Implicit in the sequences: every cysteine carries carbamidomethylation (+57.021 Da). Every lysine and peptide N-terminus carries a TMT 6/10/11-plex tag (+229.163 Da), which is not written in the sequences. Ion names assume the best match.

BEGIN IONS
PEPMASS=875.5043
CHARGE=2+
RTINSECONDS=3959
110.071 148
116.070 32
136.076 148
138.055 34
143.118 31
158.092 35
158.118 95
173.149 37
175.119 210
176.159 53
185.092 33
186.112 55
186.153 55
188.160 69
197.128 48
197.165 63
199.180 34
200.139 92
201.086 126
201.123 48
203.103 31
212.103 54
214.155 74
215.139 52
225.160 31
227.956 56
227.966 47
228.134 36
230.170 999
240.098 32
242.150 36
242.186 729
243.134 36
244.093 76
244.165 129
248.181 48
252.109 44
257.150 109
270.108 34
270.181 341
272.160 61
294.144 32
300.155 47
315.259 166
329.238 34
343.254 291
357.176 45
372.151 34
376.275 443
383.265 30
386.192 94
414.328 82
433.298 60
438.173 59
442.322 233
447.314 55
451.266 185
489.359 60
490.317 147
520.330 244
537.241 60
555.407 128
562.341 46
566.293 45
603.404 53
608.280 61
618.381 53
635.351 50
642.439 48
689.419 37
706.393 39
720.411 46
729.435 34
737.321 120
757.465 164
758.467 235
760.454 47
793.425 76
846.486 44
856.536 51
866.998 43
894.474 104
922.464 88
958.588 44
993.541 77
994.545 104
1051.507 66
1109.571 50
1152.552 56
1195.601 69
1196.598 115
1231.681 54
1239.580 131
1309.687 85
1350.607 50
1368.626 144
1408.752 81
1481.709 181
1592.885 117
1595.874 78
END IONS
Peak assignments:
- 230.170: cleaved tag
- 315.259: a1
- 343.254: b1
- 376.275: y1
- 414.328: a2
- 433.298: y2
- 442.322: b2
- 520.330: y3
- 555.407: b3
- 635.351: y4
- 642.439: b4
- 706.393: y5
- 757.465: b5
- 793.425: y6
- 856.536: b6
- 866.998: p-NH3 2+
- 894.474: y7
- 993.541: y8
- 1195.601: y10
Interpretation: LVLSDVTSADSGK
Assignment confidence: 99%
PTMs: only the fixed ones | Precursor error: +0.8 ppm | Backbone bonds with an ion: 12 of 12 | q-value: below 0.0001 | Observed mass: 1748.994 Da

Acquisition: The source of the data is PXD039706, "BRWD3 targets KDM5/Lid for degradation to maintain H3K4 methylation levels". Biological source: Drosophila melanogaster. Experimental condition: material: embryos; time: 18-24 h after egg laying; extract: anti-HA immunoprecipitation; mixed conditions: BRWD3-HA IP and Oregon-R control IP, 3 replicates each. Digestion protease: trypsin. Acquisition details: instrument Orbitrap Fusion, fragmentation HCD.